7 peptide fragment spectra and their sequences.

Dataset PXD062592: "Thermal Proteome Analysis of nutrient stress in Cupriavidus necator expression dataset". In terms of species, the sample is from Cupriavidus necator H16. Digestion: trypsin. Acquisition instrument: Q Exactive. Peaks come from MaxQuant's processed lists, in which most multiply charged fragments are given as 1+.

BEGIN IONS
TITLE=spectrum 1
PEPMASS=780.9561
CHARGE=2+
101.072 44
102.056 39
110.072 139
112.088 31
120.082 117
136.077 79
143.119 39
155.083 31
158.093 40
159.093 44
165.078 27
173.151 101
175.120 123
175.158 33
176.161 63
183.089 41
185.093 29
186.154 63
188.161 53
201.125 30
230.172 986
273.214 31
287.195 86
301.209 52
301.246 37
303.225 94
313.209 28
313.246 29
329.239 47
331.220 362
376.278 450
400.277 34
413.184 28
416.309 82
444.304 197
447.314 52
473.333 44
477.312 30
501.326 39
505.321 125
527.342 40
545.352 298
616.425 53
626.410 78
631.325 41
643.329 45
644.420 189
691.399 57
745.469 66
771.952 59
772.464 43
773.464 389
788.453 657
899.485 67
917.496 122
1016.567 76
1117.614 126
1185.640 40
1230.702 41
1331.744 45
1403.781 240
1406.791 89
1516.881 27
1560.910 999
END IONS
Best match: [+229.1629]-TITVQ[+0.9840]PWEK[+229.1629] (confident, 99%)
Calculated mass: 1559.8965 Da
Neutral mass: 1559.898 Da
Annotation:
y1	376.28
y2	505.32
y3	691.40
y4	788.45
y5	917.50
y6	1016.57
y7	1117.61
y8	1230.70
b1	331.22
b2	444.30
b3	545.35
b4	644.42
b5	773.46
b8	1185.64
y5-H2O	899.49
b3-H2O	527.34
b4-H2O	626.41
a1	303.23
a2	416.31
a4	616.43
a5	745.47
prec-H2O^2+	771.95
prec	1560.91
internal TV	201.13
internal Q[+0.9840]PW	413.18
imm. E	102.06
imm. W	159.09
intact tag	230.17

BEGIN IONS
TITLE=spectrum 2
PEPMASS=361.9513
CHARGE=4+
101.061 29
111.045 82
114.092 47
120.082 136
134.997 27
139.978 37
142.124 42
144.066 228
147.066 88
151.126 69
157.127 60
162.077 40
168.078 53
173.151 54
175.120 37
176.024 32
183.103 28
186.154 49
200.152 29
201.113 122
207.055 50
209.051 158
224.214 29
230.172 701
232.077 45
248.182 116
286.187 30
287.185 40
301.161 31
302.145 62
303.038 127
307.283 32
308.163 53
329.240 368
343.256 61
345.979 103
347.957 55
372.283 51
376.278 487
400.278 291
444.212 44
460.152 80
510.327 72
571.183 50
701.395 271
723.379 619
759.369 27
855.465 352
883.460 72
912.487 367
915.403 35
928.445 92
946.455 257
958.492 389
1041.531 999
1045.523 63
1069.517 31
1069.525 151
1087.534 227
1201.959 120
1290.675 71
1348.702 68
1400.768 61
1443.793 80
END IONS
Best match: [+229.1629]-VAVFAQGEK[+229.1629] with a calcium ion in place of two protons (+37.947 Da); the site is not settled (probable, 90%)
Neutral mass: 1443.776 Da
Annotation:
y1	376.28
y6	946.46
y7	1045.52
b1	329.24
b2	400.28
b8	1069.52
y6-H2O	928.45
a2	372.28
a8	1041.53
imm. F	120.08
intact tag	230.17

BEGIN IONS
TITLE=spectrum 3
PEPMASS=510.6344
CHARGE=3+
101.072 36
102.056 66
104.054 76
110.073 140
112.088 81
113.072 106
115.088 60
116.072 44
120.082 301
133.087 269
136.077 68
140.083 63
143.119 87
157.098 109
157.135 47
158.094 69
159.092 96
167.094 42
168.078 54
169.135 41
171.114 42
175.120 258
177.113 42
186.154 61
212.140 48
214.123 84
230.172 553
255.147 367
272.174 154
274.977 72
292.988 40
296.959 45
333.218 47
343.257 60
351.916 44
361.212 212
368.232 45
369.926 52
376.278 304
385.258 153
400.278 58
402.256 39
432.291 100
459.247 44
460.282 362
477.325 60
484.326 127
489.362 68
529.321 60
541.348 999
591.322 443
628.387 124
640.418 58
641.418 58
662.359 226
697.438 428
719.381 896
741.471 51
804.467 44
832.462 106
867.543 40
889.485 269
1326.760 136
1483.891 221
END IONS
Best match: [+229.1629]-MVMAGLGVGVLPR at M+1 (confident, 99%)
Calculated mass: 1527.8832 Da
Neutral mass: 1528.881 Da (M+1 peak)
Annotation:
y1	175.12
y2	272.17
y3	385.26
y4	484.33
y5	541.35
y6	640.42
y7	697.44
y9	867.54
b1	361.21
b2	460.28
b3	591.32
b4	662.36
b5	719.38
b6	832.46
b7	889.49
y1-NH3	158.09
y2-NH3	255.15
y3-NH3	368.23
a1	333.22
a6	804.47
internal GL-CO	143.12
internal GV	157.10
internal GL	171.11
imm. M	104.05
imm. R-NH3	112.09
intact tag	230.17
y6 iso1	641.42

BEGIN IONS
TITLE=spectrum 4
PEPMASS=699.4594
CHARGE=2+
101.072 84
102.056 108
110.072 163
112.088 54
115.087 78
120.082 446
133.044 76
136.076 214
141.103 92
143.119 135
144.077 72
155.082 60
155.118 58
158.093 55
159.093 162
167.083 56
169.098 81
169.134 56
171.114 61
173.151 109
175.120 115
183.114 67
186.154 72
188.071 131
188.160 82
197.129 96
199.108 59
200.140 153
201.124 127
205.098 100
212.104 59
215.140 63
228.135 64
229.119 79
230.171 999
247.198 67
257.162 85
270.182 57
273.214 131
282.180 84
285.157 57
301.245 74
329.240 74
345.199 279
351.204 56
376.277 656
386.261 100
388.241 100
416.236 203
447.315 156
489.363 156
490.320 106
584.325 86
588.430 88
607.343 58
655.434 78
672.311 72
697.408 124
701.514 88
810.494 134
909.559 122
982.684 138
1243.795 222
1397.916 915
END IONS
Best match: [+229.1629]-DAPALLVLK[+229.1629] (confident, 99%)
Calculated mass: 1396.9059 Da
Neutral mass: 1396.904 Da
Annotation:
y1	376.28
y2	489.36
y3	588.43
y4	701.51
y7	982.68
b1	345.20
b2	416.24
b4	584.33
b5	697.41
b6	810.49
b7	909.56
a2	388.24
prec	1397.92
internal PAL	282.18
intact tag	230.17

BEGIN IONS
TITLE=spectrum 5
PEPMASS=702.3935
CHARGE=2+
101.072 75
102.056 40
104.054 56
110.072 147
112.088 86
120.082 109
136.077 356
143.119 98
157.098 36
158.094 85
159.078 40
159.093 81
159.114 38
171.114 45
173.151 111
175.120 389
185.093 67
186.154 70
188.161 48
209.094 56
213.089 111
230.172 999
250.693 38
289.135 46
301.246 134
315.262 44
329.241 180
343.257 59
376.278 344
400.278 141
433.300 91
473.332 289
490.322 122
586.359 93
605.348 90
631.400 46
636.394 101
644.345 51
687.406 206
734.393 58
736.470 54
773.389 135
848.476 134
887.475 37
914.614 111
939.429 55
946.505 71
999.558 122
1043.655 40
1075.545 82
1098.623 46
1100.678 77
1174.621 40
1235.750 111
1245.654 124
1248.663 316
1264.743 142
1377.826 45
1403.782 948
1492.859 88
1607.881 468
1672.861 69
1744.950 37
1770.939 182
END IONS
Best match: [+229.1629]-VEGQ[+0.9840]ELLVMR (confident, 98%)
Calculated mass: 1402.7693 Da
Neutral mass: 1402.772 Da
Annotation:
y1	175.12
y5	631.40
y8	946.51
y9	1075.55
b1	329.24
b4	644.35
b5	773.39
b7	999.56
b8	1098.62
y1-NH3	158.09
y2-NH3	289.14
a1	301.25
prec	1403.78
imm. E	102.06
imm. M	104.05
imm. R-NH3	112.09
intact tag	230.17

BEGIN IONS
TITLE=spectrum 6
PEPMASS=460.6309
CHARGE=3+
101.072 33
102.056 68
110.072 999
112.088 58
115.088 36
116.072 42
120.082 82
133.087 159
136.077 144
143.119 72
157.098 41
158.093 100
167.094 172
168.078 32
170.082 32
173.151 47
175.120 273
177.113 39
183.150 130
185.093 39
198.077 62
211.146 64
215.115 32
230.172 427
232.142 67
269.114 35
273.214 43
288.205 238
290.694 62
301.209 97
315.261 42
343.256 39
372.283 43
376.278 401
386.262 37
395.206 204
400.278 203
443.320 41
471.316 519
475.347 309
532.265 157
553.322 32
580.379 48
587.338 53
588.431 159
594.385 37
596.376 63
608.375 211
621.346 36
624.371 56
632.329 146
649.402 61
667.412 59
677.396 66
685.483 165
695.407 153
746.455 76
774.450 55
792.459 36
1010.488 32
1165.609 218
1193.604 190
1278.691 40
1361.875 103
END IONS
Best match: [+229.1629]-AVAHSPLVK[+229.1629] (confident, 99%)
Calculated mass: 1378.8702 Da
Neutral mass: 1378.871 Da
Annotation:
y1	376.28
y2	475.35
y3	588.43
y4	685.48
b1	301.21
b2	400.28
b3	471.32
b4	608.38
b5	695.41
b6	792.46
b5-H2O	677.40
b6-H2O	774.45
a1	273.21
a2	372.28
a3	443.32
a4	580.38
a5	667.41
internal SP-CO	157.10
internal PL-CO	183.15
internal SP	185.09
internal PL	211.15
internal VAHS	395.21
imm. H	110.07
intact tag	230.17

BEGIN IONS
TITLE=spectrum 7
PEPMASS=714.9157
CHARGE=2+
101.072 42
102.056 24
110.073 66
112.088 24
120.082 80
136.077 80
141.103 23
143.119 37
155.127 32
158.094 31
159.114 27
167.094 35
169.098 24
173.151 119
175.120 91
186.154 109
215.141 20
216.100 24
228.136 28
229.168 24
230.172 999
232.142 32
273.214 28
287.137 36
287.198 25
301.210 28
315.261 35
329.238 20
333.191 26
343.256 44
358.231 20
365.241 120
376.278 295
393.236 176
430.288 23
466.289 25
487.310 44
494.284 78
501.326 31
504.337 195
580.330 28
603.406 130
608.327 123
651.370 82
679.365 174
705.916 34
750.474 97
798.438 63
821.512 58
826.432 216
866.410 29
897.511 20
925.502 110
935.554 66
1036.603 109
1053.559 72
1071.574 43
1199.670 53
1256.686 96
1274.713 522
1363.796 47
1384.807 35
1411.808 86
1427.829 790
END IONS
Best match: [+229.1629]-YTNAFVQK[+229.1629] (confident, 99%)
Calculated mass: 1427.8178 Da
Neutral mass: 1427.817 Da
Annotation:
y1	376.28
y2	504.34
y3	603.41
y4	750.47
y5	821.51
y6	935.55
y7	1036.60
b1	393.24
b2	494.28
b3	608.33
b4	679.37
b5	826.43
b6	925.50
b7	1053.56
y2-NH3	487.31
a1	365.24
a2	466.29
a3	580.33
a4	651.37
a5	798.44
a6	897.51
prec-H2O^2+	705.92
internal TNA	287.14
imm. Q	101.07
imm. F	120.08
imm. Y	136.08
intact tag	230.17